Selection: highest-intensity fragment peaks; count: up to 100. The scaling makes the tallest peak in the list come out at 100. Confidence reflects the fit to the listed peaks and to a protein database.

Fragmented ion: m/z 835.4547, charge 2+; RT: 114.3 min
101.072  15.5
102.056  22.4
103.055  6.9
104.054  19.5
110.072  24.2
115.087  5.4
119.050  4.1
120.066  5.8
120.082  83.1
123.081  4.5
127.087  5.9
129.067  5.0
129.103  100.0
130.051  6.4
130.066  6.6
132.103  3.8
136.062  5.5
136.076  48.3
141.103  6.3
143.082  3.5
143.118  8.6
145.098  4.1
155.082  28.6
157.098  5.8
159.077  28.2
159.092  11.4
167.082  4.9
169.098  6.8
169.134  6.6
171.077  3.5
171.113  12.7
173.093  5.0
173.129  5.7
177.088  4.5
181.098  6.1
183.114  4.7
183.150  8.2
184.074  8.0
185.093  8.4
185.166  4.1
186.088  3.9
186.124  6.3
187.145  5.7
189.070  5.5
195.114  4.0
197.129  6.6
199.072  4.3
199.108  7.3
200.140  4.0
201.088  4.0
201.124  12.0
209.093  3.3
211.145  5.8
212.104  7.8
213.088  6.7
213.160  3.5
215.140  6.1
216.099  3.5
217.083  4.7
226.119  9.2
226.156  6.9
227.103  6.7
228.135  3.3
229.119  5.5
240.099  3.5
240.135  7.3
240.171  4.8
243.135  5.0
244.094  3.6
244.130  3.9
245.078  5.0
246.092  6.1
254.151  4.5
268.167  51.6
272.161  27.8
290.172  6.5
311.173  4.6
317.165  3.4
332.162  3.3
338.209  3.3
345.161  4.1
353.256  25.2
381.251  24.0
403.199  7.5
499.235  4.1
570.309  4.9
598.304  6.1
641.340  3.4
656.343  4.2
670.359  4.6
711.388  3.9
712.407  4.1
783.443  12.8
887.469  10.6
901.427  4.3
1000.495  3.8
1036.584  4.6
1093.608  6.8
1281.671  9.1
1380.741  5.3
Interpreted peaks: 120.07 = y1 +T, 177.09 = y2 +G, 290.17 = y3 +L, 887.47 = y10, 155.08 = b2 +PG, 268.17 = b3 +L, 381.25 = b4 +I, 712.41 = b7 +PSF, 783.44 = b8 +A, 1036.58 = b11 +PGV, 1093.61 = b12 +G, 1281.67 = b14 +MG, 1380.74 = b15 +V, 102.06 = y1-H2O, 159.08 = y2-H2O, 272.16 = y3-H2O, 127.09 = a2, 240.17 = a3, 353.26 = a4, 226.12 = internal-APG, 246.09 = internal-GMG, 254.15 = internal-PGV, 311.17 = internal-PGVG, 332.16 = internal-PSF, 345.16 = internal-GVGM, 403.20 = internal-PSFA, 499.24 = internal-PGVGMG, 104.05 = M immonium, 120.08 = F immonium
Top candidate: PGLIPSFAPGVGMGVLGT (99%)
Molecular formula: C77H124N18O21S
Mass error: +2.4 ppm
Order taken from the database: P1-G2, P5-F7, P9-V11, M13-G14

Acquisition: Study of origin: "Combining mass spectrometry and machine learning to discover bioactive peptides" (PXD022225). The sample is from Mus musculus. The sample: material: brain; strain: C57BL/KS; genotype: Lepr db/+; health: lean control; time: age 15 weeks. Keep in mind that nobody digested this sample with a protease before measuring it. The experiment used HCD for fragmentation.